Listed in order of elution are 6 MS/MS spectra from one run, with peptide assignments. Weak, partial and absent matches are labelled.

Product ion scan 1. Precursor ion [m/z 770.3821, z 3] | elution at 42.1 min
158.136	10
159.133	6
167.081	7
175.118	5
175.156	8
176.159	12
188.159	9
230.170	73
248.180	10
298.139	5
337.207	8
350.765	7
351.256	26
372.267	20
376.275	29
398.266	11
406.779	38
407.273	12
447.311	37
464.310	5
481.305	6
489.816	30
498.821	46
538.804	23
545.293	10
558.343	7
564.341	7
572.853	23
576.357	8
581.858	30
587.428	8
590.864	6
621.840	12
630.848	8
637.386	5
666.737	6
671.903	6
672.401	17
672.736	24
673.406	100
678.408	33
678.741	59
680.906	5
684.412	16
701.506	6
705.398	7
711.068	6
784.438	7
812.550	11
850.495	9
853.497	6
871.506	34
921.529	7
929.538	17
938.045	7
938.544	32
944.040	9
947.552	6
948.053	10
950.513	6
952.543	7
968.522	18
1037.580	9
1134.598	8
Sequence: (+229.16)-K(+229.16)RS(+79.97)PS(+79.97)PS(+79.97)PTPEAK(+229.16) (strong); alternatively (+229.16)-K(+229.16)RS(+79.97)PS(+79.97)PSPT(+79.97)PEAK(+229.16) (very weak)
Positional isomers that this scan does not fully resolve.
Mass error: +0.2 ppm
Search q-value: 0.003
Residues the ladder does not order: S3-S7, P8-T9
Fragment assignments under the best match: 230.170 is whole tag, 298.139 is int. PEA, 337.207 is y4++, 372.267 is b2++, 376.275 is y1, 406.779 is b3-H3PO4++, 447.311 is y2, 538.804 is b5-H3PO4++, 558.343 is y3-H2O, 576.357 is y3, 587.428 is b1, 673.406 is y4, 812.550 is b3-H3PO4, 853.497 is y6-H2O, 871.506 is y6, 1037.580 is y8-H3PO4

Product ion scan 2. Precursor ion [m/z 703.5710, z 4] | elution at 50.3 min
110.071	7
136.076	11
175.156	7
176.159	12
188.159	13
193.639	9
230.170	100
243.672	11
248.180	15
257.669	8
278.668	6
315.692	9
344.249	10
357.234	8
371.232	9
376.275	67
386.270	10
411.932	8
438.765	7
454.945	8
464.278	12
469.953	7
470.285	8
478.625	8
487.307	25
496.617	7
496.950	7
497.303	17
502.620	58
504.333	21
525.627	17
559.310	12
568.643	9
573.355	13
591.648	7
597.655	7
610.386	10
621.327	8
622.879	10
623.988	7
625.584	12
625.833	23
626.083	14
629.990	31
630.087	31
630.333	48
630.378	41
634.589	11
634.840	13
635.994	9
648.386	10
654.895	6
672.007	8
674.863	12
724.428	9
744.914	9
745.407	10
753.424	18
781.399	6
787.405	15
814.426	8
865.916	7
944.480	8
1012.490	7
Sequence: (+229.16)-RQINYK(+229.16)EDS(+79.97)ES(+79.97)DGS(+79.97)QK(+229.16) (strong)
Mass error: +0.5 ppm
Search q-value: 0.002
Residues the ladder does not order: I3-N4, Y5-E7, S9-S14
Fragment assignments: 136.076 is Imm-Y, 193.639 is b1++, 230.170 is whole tag, 257.669 is b2++, 315.692 is y4-H3PO4++, 371.232 is b4++, 376.275 is y1, 386.270 is b1, 464.278 is b7+++, 487.307 is y2-NH3, 497.303 is b2-NH3, 502.620 is b8+++, 504.333 is y2, 573.355 is y3-H3PO4, 610.386 is b3-NH3, 622.879 is b6-NH3++, 630.378 is y4-H3PO4, 724.428 is b4-NH3, 744.914 is b8-NH3++, 745.407 is y5-H3PO4, 753.424 is b8++

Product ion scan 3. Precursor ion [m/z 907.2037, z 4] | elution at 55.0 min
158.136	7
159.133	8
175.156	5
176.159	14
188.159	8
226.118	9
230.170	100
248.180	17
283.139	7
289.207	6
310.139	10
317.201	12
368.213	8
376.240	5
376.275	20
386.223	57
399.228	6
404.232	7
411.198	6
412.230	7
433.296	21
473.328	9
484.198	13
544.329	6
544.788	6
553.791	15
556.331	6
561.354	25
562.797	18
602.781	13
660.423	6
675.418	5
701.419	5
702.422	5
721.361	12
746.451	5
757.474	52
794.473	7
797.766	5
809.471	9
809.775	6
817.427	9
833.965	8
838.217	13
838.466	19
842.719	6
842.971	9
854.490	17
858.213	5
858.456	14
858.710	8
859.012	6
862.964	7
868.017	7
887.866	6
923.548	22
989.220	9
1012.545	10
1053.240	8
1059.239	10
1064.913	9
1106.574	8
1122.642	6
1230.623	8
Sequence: (+229.16)-SS(+79.97)PSARPPDVPGQQPQAAK(+229.16)S(+79.97)PS(+79.97)PVQGK(+229.16) (moderate); alternatively (+229.16)-SSPS(+79.97)ARPPDVPGQQPQAAK(+229.16)S(+79.97)PS(+79.97)PVQGK(+229.16) (very weak)
Positional isomers that this scan does not fully resolve.
Fragment assignments under the best match: 230.170 is whole tag, 283.139 is int. PGQ, 289.207 is a1, 310.139 is int. PPD, 317.201 is b1, 376.275 is y1, 386.223 is b2-H3PO4, 399.228 is b6-H3PO4++, 411.198 is int. PGQQ, 412.230 is int. PSAR, 433.296 is y2, 484.198 is b2, 544.329 is y3-NH3, 553.791 is b9-H3PO4++, 561.354 is y3, 602.781 is b9++, 660.423 is y4, 757.474 is y5, 923.548 is y7-H3PO4, 1106.574 is b9-H3PO4

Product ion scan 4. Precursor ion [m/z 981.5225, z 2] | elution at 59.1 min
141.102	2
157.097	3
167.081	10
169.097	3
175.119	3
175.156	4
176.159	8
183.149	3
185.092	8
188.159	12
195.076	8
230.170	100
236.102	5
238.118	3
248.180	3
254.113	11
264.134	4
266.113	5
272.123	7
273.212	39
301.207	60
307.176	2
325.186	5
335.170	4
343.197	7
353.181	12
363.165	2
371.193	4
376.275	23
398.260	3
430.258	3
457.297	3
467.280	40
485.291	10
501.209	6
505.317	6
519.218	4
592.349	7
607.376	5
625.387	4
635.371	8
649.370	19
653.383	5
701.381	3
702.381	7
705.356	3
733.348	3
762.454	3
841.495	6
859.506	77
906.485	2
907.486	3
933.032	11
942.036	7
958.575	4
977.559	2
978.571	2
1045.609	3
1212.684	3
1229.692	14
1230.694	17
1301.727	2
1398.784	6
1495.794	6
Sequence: (+229.16)-APS(+79.97)PAPSSVPLGSEK(+229.16) (very strong)
Mass error: +1.4 ppm
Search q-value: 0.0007
Residues the ladder does not order: S3-A5, P6-S7
Fragment assignments: 141.102 is int. PA-CO, 157.097 is int. PS-CO, 167.081 is int. PS-H2O, 169.097 is int. PA, 185.092 is int. PS, 230.170 is whole tag, 254.113 is int. PSS-H2O, 272.123 is int. PSS, 273.212 is a1, 301.207 is b1, 353.181 is int. PAPS, 371.193 is int. PSSV, 376.275 is y1, 398.260 is b2, 467.280 is b3-H3PO4, 505.317 is y2, 592.349 is y3, 635.371 is b5-H3PO4, 649.370 is y4, 705.356 is a5, 733.348 is b5, 762.454 is y5, 841.495 is y6-H2O, 859.506 is y6, 906.485 is b8-H3PO4, 958.575 is y7, 1045.609 is y8, 1229.692 is y10, 1230.694 is y10 iso1

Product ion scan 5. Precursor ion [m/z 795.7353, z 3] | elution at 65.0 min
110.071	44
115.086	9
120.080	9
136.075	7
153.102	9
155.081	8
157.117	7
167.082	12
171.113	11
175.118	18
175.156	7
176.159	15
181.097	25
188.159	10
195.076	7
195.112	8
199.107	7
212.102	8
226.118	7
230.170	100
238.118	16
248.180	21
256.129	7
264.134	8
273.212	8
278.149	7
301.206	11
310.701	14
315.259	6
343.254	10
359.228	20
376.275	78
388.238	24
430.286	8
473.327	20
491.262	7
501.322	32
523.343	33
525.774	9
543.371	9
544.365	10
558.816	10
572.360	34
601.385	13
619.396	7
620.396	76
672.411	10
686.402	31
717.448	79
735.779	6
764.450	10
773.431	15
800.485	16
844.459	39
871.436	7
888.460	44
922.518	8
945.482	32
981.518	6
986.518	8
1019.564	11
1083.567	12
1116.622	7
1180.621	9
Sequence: (+229.16)-ASIANSDGPTAGSQT(+79.97)PPFK(+229.16) with an M+1 precursor (strong); alternatively (+229.16)-ASIANSDGPTAGS(+79.97)QTPPFK(+229.16) with an M+1 precursor (very weak); alternatively (+229.16)-ASIANSDGPT(+79.97)AGSQTPPFK(+229.16) with an M+1 precursor (very weak)
Positional isomers that this scan does not fully resolve.
Residues the ladder does not order: P9-T15
Fragment assignments under the best match: 120.080 is Imm-F, 155.081 is int. GP, 171.113 is int. PT-CO, 181.097 is int. PT-H2O, 195.112 is int. PP, 199.107 is int. PT, 230.170 is whole tag, 238.118 is int. GPT-H2O, 256.129 is int. GPT, 273.212 is a1, 301.206 is b1, 310.701 is y3++, 359.228 is y4++, 376.275 is y1, 388.238 is b2, 473.327 is a3, 501.322 is b3, 523.343 is y2, 544.365 is a4, 572.360 is b4, 620.396 is y3, 686.402 is b5, 717.448 is y4, 773.431 is b6, 800.485 is y5-H3PO4, 871.436 is b7-NH3, 888.460 is b7, 945.482 is b8

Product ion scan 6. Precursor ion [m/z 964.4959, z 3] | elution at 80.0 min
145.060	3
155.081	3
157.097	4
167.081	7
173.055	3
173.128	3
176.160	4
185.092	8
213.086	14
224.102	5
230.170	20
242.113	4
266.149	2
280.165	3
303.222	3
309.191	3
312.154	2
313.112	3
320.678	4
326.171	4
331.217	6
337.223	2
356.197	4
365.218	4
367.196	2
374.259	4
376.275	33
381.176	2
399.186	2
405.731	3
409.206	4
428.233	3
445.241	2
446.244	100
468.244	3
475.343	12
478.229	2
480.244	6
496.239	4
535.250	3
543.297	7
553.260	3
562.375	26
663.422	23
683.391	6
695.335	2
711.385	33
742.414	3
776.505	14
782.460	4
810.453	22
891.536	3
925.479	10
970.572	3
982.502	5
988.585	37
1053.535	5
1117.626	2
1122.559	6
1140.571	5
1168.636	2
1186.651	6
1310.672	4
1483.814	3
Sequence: (+229.16)-TDPPAVN(+0.98)GAS(+79.97)LGPSISEPDLTSVK(+229.16) (strong)
Mass error: +1.4 ppm
Residues the ladder does not order: P4-A5, S10-S16
Fragment assignments: 145.060 is int. N(+0.98)G-CO, 155.081 is int. GP, 157.097 is int. PS-CO, 167.081 is int. PS-H2O, 173.055 is int. N(+0.98)G, 185.092 is int. PS, 213.086 is int. DP, 224.102 is int. GPS-H2O, 230.170 is whole tag, 242.113 is int. GPS, 266.149 is int. PPA, 303.222 is a1, 326.171 is int. PDL, 331.217 is b1, 365.218 is int. PPAV, 376.275 is y1, 381.176 is int. DPPA, 428.233 is b2-H2O, 446.244 is b2, 475.343 is y2, 480.244 is int. PPAVN(+0.98), 543.297 is b3, 562.375 is y3, 663.422 is y4, 683.391 is a5, 711.385 is b5, 742.414 is y12-H2O++, 776.505 is y5, 782.460 is a6, 810.453 is b6, 891.536 is y6, 925.479 is b7, 970.572 is y7-H2O, 982.502 is b8, 988.585 is y7, 1053.535 is b9, 1117.626 is y8, 1122.559 is b10-H3PO4, 1186.651 is y9-H2O, 1483.814 is y12-H2O

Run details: Species of origin: Homo sapiens. Tryptic phosphopeptides enriched by Fe(III)-IMAC, TMT 10-plex labeled, mixed, high pH C18 fractionated; nano LC-MS/MS on Q Exactive, MS2-based TMT quantitation. Sample details: material: biliary tract cancer cells; strain: KKU-213; time: 30 min; extract: Fe(III)-IMAC phosphopeptide enrichment. Digestion protease: trypsin. Instrument used: Q Exactive.